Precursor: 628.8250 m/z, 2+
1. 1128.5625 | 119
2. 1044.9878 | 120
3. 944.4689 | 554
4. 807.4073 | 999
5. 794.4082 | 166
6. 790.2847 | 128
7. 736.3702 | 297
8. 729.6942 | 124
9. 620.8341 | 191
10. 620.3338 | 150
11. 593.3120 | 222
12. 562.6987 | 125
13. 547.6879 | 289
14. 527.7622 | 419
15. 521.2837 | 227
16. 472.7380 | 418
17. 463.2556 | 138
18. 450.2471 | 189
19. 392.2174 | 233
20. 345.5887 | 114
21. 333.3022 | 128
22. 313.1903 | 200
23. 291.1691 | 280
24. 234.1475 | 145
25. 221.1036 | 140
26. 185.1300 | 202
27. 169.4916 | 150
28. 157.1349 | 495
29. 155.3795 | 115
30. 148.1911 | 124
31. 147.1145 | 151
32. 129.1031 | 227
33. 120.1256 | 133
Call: ALQHAC(+57.02)IATGSK
Reliability: 99%
Also possible: -
Elemental formula: C52H89N17O17S
Share of listed intensity explained: 72%
Bonds covered: 10 of 11
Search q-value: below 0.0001
Source protein: CTP synthase (LOC113507725, A0A7E5X1B5)
Organism: Trichoplusia ni
Order not shown by the fragments: C6-I7
Assignments:
129.10,y(1)-H2O
147.11,y(1)
157.13,a(2)
185.13,b(2)
234.15,y(2)
291.17,y(3)
313.19,b(3)
392.22,y(4)
450.25,b(4)
463.26,y(5)
472.74,y(9) 2+
521.28,b(5)
527.76,y(10)-H2O 2+
593.31,y(11) 2+
736.37,y(7)
794.41,b(7)
807.41,y(8)
944.47,y(9)

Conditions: Origin (species): Trichoplusia ni. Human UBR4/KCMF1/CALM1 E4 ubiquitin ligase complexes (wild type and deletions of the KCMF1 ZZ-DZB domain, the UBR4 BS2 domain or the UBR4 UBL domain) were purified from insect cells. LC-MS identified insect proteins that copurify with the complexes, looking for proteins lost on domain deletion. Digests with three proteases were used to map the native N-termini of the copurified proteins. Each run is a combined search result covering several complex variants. Sample details: strain: High Five cells; material: purified recombinant human UBR4/KCMF1/CALM1 complex with copurified insect proteins; extract: HisTrap affinity and size-exclusion purification. Digestion of the proteins employed trypsin. Spectra from Orbitrap Exploris 480, fragmentation method HCD.